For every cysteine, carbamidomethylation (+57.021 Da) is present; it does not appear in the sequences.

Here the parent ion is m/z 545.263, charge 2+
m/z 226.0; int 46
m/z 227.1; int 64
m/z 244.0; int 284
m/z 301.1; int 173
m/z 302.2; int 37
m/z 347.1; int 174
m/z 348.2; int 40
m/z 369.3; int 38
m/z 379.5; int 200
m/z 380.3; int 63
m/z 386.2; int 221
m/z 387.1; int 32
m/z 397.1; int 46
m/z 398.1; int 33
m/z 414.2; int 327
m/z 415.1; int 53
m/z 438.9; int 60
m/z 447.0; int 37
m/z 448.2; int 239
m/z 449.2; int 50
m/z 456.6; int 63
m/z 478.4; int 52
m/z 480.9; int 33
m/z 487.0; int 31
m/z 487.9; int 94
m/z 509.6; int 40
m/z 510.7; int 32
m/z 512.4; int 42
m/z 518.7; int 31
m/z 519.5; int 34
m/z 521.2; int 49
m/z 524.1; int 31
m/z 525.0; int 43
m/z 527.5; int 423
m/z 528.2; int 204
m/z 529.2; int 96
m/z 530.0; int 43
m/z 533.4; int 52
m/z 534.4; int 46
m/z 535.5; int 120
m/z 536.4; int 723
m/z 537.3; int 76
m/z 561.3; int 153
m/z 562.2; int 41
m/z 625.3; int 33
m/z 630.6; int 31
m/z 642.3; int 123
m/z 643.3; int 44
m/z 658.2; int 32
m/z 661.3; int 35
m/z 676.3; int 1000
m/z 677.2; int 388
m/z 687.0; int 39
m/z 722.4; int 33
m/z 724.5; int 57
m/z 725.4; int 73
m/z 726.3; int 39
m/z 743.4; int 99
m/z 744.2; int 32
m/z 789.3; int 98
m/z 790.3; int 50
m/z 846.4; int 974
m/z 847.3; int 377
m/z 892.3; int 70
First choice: DQGIDLTGDR, probability 0.99
Formula: C43H72N14O19 | Share of listed intensity explained: 72% | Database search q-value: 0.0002 | Precursor neutral mass: 1088.511 Da
Ion assignments: 226.0 (b2-H2O), 227.1 (b2-NH3), 244.0 (b2), 301.1 (b3), 347.1 (y3), 386.2 (a4), 397.1 (b4-NH3), 414.2 (b4), 415.1 (b4+i), 448.2 (y4), 449.2 (y4+i), 487.9 (y9^2), 536.4 (precursor-H2O^2), 561.3 (y5), 562.2 (y5+i), 625.3 (b6-NH3), 642.3 (b6), 643.3 (b6+i), 658.2 (y6-H2O), 676.3 (y6), 677.2 (y6+i), 725.4 (b7-H2O), 743.4 (b7), 744.2 (b7+i), 789.3 (y7), 790.3 (y7+i), 846.4 (y8), 847.3 (y8+i)

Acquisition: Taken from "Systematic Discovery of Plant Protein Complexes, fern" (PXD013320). This sample is of Ceratopteris richardii origin. Experimental condition: run type: fraction series; material: frond extract; extract: native extract, size exclusion chromatography. The protease here was trypsin. The measurements were made on Orbitrap Fusion. Low-resolution MS/MS; allow 0.5 m/z on fragment masses.